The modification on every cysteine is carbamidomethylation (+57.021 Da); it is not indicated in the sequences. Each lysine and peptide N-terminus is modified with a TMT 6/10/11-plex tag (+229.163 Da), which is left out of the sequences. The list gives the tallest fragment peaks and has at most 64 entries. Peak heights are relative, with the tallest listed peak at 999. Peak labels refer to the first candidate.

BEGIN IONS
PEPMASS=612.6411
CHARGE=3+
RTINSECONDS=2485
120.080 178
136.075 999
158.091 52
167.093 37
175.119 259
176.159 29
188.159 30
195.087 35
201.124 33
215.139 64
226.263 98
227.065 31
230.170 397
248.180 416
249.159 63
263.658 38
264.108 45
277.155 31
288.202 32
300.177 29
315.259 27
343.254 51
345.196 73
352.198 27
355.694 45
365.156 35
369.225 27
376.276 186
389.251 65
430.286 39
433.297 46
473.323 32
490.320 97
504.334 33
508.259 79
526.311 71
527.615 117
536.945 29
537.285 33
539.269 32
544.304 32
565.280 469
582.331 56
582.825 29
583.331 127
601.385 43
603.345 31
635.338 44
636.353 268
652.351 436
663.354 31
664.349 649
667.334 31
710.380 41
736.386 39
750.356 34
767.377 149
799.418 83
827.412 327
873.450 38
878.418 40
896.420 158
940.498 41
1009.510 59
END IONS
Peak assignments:
175.119	y1
288.202	y2
389.251	y3
526.311	y4
263.658	y4++
583.331	y5
652.351	y6
767.377	y7
896.420	y8
1009.510	y9
345.196	b1
508.259	b2
565.280	b3
664.349	b4
827.412	b5
940.498	b6
158.091	y1-NH3
750.356	y7-NH3
878.418	y8-H2O
537.285	a3
636.353	a4
799.418	a5
167.093	int(GH-CO)
195.087	int(GH)
215.139	int(TL)
249.159	int(YL-CO)
264.108	int(S(-h2o)GH)
277.155	int(YL)
352.198	int(HTL)
365.156	int(S(-h2o)GHT)
136.075	imm Y
230.170	whole tag
Best hit: DYGVYLEDS(-h2o)GHTLR, high
PTMs: dehydration on S9; Molecular formula: C79[13C]4H123N20[15N]O26; Share of listed intensity explained: 72%; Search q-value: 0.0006; From protein: Peroxiredoxin-4 (PRDX4, Q13162); Observed mass: 1834.901 Da; Residues the ladder does not order: none

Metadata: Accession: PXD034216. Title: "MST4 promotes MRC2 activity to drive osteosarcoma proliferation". The sample was sourced from Homo sapiens. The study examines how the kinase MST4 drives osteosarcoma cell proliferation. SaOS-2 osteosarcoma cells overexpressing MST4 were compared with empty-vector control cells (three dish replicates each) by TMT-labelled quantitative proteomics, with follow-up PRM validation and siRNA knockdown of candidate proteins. Sample details: strain: SaOS-2; material: osteosarcoma cells; tmt mix: MST4 overexpression and empty vector control, three replicates each. Digestion was done with trypsin. Instrument = Orbitrap Fusion; fragmentation = HCD.